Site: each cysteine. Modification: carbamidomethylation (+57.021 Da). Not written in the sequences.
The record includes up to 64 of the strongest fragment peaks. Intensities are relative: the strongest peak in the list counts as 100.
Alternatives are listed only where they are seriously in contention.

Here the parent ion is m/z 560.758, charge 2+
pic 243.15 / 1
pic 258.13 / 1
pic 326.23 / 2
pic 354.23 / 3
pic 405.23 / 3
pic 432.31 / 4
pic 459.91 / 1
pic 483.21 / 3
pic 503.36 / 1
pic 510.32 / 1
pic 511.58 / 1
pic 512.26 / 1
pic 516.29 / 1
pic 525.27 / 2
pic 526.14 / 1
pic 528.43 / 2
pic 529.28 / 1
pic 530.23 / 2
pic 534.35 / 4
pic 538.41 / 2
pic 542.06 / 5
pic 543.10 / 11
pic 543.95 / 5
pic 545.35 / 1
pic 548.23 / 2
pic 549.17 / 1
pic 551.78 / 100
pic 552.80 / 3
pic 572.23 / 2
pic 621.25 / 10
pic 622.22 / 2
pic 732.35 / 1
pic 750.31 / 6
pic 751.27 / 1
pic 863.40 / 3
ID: QEIESETER
How sure: confident
Mods: none; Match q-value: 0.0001; Residues the ladder does not order: Q1-E2, T7-R9
Marked peaks:
354.23: b3-NH3
405.23: y3
432.31: y7²⁺
483.21: b4-NH3
534.35: y4
551.78: precursor-H2O²⁺
621.25: y5
622.22: y5 iso1
750.31: y6
751.27: y6 iso1
863.40: y7

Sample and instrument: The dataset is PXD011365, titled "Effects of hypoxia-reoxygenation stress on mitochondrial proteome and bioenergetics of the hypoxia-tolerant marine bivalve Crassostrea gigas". In terms of species, the sample is from Magallana gigas. Experimental condition: material: gill mitochondria; extract: phosphoprotein-enriched mitochondrial proteins. enzyme=trypsin. Fragment masses are of low resolution, good to about 0.5 m/z.